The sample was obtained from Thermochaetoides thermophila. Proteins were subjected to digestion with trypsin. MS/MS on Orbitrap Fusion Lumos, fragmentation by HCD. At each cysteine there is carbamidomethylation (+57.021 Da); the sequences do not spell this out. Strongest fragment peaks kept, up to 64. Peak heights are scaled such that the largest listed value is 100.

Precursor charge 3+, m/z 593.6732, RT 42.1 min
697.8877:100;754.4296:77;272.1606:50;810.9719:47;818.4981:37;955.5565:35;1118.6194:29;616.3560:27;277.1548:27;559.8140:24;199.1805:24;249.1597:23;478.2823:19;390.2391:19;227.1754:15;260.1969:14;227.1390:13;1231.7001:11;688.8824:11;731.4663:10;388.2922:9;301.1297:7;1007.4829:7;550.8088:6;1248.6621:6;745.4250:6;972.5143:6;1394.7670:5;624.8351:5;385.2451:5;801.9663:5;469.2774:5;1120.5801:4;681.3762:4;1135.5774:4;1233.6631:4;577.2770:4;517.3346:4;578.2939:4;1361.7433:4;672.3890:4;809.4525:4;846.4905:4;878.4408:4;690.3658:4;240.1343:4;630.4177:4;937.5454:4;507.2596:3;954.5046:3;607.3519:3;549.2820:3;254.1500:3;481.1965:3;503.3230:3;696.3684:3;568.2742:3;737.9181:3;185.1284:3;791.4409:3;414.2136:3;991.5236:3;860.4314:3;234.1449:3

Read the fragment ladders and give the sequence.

Neutral mass 1777.998 Da (precursor m/z 593.6732, 3+).

y ions read from the C-terminal end; the starting point is water plus a proton (19.018):
y2 260.1969: +241.1791 = a gap consistent with K + L/I
y3 388.2922: +128.0953 = K
y4 517.3346: +129.0424 = E
y5 630.4177: +113.0831 = L/I
y6 731.4663: +101.0486 = T
y7 818.4981: +87.0318 = S
y8 955.5565: +137.0584 = H
y9 1118.6194: +163.0629 = Y
y10 1231.7001: +113.0807 = L/I
y11 1394.7670: +163.0669 = Y
Step from the final y ion to the whole peptide (MH+): 384.24 = residues not identified by this step

b series from the N-terminal end, starting value H+ (1.007):
b 272.1606: +271.1533 = residues not identified by this step
b 385.2451: +113.0845 = L/I

Result: [271.1533]LYLYHSTLEK[241.1791], incomplete where a mass is shown. Read L as L or I.

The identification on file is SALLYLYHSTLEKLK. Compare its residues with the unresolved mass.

Gap 271.1533 -> SAL (271.153)
Gap 241.1791 -> LK (241.179)
Peptide mass: 1777.998 Da (calculated).

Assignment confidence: 99%
Peak assignments:
| m/z | ion |
|---|---|
| 697.8877 | y11(2+) |
| 754.4296 | y12(2+) |
| 272.1606 | b3 |
| 810.9719 | y13(2+) |
| 818.4981 | y7 |
| 955.5565 | y8 |
| 1118.6194 | y9 |
| 616.3560 | y10(2+) |
| 277.1548 | LY internal |
| 559.8140 | y9(2+) |
| 199.1805 | LL-CO internal |
| 249.1597 | LY-CO internal |
| 478.2823 | y8(2+) |
| 390.2391 | LLY internal |
| 227.1754 | LL internal |
| 260.1969 | y2 |
| 1231.7001 | y10 |
| 688.8824 | y11-H2O(2+) |
| 731.4663 | y6 |
| 388.2922 | y3 |
| 301.1297 | YH internal |
| 550.8088 | y9-H2O(2+) |
| 745.4250 | y12-H2O(2+) |
| 1394.7670 | y11 |
| 385.2451 | b4 |
| 801.9663 | y13-H2O(2+) |
| 469.2774 | y8-H2O(2+) |
| 577.2770 | YLYH internal |
| 517.3346 | y4 |
| 846.4905 | y14(2+) |
| 630.4177 | y5 |
| 937.5454 | y8-H2O |
| 607.3519 | y10-H2O(2+) |
| 254.1500 | b3-H2O |
| 503.3230 | LLYL internal |
| 696.3684 | b12(2+) |
| 185.1284 | AL internal |
| 414.2136 | LYH internal |